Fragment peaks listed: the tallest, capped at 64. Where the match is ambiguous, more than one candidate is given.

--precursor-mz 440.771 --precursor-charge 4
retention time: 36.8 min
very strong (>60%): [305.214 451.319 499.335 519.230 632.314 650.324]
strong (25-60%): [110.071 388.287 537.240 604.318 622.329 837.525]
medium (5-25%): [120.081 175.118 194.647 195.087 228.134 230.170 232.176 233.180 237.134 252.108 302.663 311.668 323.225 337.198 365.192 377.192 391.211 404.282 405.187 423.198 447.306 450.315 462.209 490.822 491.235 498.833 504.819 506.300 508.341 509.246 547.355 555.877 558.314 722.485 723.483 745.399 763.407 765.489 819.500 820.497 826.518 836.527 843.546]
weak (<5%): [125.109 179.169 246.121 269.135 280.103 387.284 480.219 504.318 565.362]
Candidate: EGVHGGLINK[TMTpro]K[TMTpro]
Probability correct: 0.99
Chemical formula: C66[13C]14H136N18[15N]4O21
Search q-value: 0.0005
Source protein: Profilin-1 (PFN1, P07737)
Protein positions: 117-127
Protein's organism: Homo sapiens
Fragment matches: 451.319 (y1); 499.335 (y3++); 555.877 (y4++); 423.198 (b4); 480.219 (b5); 537.240 (b6); 650.324 (b7); 763.407 (b8); 490.822 (y3-NH3++); 405.187 (b4-H2O); 462.209 (b5-H2O); 519.230 (b6-H2O); 632.314 (b7-H2O); 745.399 (b8-H2O); 509.246 (a6); 622.329 (a7); 195.087 (HG internal); 228.134 (IN internal); 237.134 (VH internal); 252.108 (HGG internal); 365.192 (HGGL internal); 547.355 (NK[TMTpro] internal); 110.071 (Imm-H); 305.214 (whole tag)

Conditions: Material from Homo sapiens was analysed. The enzyme used for digestion was trypsin. Acquisition: HCD on Orbitrap Exploris 480.